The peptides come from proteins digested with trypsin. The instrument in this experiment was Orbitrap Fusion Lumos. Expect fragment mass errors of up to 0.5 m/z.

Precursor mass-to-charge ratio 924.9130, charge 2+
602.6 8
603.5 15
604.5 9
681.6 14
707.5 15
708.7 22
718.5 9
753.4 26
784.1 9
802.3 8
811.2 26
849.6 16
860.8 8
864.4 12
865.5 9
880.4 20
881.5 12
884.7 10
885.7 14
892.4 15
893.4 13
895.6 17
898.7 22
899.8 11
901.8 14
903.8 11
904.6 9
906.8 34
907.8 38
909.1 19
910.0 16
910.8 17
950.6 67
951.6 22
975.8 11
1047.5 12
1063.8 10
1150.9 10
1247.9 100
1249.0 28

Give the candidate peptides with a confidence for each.
IDDGSNPSITMDQYHR
Posterior probability: 0.99
Not ruled out: none

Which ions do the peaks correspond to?
m/z 1247.9: y10
m/z 950.6: y7
m/z 1249.0: y10 isotope
m/z 811.2: y14^2+
m/z 951.6: y7 isotope
m/z 849.6: y6
m/z 603.5: y4
m/z 681.6: b7-H2O or y11^2+
m/z 1150.9: y9
m/z 1063.8: y8
m/z 718.5: y5